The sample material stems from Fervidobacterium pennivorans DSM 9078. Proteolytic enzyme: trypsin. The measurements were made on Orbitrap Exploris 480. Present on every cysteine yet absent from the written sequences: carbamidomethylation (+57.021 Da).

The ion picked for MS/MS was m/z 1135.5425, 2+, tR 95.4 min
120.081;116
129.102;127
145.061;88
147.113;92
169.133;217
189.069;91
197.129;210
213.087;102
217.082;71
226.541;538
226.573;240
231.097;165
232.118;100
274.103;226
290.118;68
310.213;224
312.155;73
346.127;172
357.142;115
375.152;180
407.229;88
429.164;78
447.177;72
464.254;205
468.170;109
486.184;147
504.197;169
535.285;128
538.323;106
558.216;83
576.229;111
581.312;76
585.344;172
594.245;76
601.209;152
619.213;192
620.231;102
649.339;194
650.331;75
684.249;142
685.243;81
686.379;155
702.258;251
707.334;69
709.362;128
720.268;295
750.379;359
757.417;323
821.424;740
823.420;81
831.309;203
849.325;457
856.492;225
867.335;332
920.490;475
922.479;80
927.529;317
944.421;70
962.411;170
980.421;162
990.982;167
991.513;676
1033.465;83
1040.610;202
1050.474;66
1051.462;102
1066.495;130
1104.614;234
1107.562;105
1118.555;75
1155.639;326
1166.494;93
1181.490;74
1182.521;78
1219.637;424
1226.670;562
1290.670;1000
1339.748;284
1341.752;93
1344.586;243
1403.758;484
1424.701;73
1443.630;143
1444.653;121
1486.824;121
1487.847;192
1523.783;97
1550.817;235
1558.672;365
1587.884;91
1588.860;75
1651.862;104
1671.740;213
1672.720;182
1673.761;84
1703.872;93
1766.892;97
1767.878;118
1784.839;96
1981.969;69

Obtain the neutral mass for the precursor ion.
2269.070 Da, found by subtracting 1.00728 from the m/z and multiplying the difference by 2.

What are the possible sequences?
SGETEDTFIADLAVATNAGM[Oxidation]IK, probability 99%

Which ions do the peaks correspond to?
147.113 [y1], 407.229 [y3], 464.254 [y4], 535.285 [y5], 649.339 [y6], 750.379 [y7], 821.424 [y8], 920.490 [y9], 991.513 [y10], 1104.614 [y11], 1219.637 [y12], 1290.670 [y13], 1403.758 [y14], 1550.817 [y15], 1651.862 [y16], 1766.892 [y17], 145.061 [b2], 274.103 [b3], 375.152 [b4], 504.197 [b5], 619.213 [b6], 720.268 [b7], 867.335 [b8], 980.421 [b9], 1051.462 [b10], 1166.494 [b11], 129.102 [y1-H2O], 686.379 [y7-CH4SO], 757.417 [y8-CH4SO], 856.492 [y9-CH4SO], 927.529 [y10-CH4SO], 1040.610 [y11-CH4SO], 1155.639 [y12-CH4SO], 1226.670 [y13-CH4SO], 1486.824 [y15-CH4SO], 1587.884 [y16-CH4SO], 357.142 [b4-H2O], 486.184 [b5-H2O], 601.209 [b6-H2O], 702.258 [b7-H2O], 849.325 [b8-H2O], 962.411 [b9-H2O], 1033.465 [b10-H2O], 213.087 [internal ET-H2O], 217.082 [internal DT], 231.097 [internal ET], 346.127 [internal TED], 120.081 [immonium F]

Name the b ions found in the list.
b2, b3, b4, b5, b6, b7, b8, b9, b10 and b11.

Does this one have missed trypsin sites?
Zero.

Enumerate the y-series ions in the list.
y1, y3, y4, y5, y6, y7, y8, y9, y10, y11, y12, y13, y14, y15, y16 and y17.

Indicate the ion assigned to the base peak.
m/z 1290.670 corresponds to y13, i.e. the last 13 residues (ADLAVATNAGMIK), charge 1+.